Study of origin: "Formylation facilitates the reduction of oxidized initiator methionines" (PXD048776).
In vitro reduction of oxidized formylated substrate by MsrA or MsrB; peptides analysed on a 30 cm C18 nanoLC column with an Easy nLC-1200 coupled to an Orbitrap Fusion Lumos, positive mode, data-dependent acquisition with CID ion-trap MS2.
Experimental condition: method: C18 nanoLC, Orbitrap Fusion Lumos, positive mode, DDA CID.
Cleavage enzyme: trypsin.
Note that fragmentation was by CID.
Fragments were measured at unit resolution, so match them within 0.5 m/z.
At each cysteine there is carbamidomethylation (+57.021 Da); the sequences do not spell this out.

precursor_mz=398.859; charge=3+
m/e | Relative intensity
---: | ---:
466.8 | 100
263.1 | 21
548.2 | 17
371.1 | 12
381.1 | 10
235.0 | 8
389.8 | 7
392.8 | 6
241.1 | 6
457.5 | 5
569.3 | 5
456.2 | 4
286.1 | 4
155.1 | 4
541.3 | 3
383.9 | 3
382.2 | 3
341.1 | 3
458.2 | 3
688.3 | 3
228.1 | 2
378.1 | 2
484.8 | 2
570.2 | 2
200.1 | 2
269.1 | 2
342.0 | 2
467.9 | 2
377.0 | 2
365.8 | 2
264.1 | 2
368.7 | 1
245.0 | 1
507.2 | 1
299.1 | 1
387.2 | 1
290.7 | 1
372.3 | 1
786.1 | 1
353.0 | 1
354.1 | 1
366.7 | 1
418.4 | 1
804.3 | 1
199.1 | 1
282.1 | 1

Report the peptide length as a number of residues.
9 residues in total.

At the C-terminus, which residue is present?
Lysine, written K.

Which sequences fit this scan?
VM(diox)PFFEQHK (0.90)

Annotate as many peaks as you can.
[(235.0, "a2"), (263.1, "b2"), (456.2, "b7++"), (466.8, "y7++"), (541.3, "y4"), (548.2, "y8++"), (688.3, "y5")]